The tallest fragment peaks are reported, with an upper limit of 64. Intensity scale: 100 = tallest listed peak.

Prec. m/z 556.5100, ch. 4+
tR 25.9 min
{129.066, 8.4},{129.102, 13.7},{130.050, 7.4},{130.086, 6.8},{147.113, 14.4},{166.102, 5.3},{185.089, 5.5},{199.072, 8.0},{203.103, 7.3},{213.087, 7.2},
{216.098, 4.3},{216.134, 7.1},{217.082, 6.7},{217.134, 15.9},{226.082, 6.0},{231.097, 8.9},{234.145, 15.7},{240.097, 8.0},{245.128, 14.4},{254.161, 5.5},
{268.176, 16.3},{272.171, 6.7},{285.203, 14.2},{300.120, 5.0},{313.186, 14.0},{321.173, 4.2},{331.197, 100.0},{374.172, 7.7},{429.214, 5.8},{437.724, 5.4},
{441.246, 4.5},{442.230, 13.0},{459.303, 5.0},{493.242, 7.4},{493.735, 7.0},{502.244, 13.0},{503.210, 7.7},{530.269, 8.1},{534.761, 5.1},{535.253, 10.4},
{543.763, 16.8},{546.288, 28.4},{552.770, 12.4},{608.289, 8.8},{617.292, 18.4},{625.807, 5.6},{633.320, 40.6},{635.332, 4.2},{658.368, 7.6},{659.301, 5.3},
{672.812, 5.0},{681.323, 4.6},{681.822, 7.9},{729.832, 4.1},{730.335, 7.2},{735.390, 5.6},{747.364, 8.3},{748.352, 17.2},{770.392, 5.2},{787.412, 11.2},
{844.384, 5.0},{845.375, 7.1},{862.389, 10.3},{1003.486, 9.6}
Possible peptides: {"KRPFEESETEQNN(+0.98)SSQPSK": "about even, 55%", "KRPFEESETEQN(+0.98)NSSQPSK": "about even, 40%"}
Source protein: Leucine-rich repeat-containing protein 42 (LRRC42, Q9Y546) | Position in protein: 393-411
Fragment assignments (best match): [(129.102, "y1-H2O+"), (130.086, "y1-NH3+"), (147.113, "y1+"), (166.102, "y3++"), (199.072, "ES-H2O internal"), (203.103, "ET-CO internal"), (213.087, "ET-H2O internal"), (216.098, "SQ internal"), (216.134, "y2-H2O+"), (217.082, "ES internal"), (217.134, "PF-CO internal"), (231.097, "ET internal"), (234.145, "y2+"), (245.128, "PF internal"), (254.161, "RP internal"), (268.176, "b2-NH3+"), (285.203, "b2+"), (313.186, "y3-H2O+"), (321.173, "b5-NH3++"), (331.197, "y3+"), (374.172, "PFE internal"), (429.214, "b7-NH3++"), (437.724, "b7++"), (441.246, "y4-H2O+"), (442.230, "y4-NH3+"), (493.242, "b8-H2O++"), (493.735, "b8-NH3++"), (502.244, "b8++"), (503.210, "PFEE internal"), (530.269, "RPFE internal"), (543.763, "b9-H2O++"), (546.288, "y5+"), (552.770, "b9++"), (608.289, "b10-H2O++"), (617.292, "b10++"), (633.320, "y6+"), (658.368, "b5+"), (672.812, "b11-NH3++"), (681.323, "b11++"), (729.832, "b12-NH3++"), (730.335, "y7-H2O+"), (748.352, "y7+"), (787.412, "b6+"), (844.384, "y8-H2O+"), (862.389, "y8+"), (1003.486, "b8+")]

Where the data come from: The sample was taken from Homo sapiens. Proteolysis: trypsin. MS2 fragmentation method: HCD.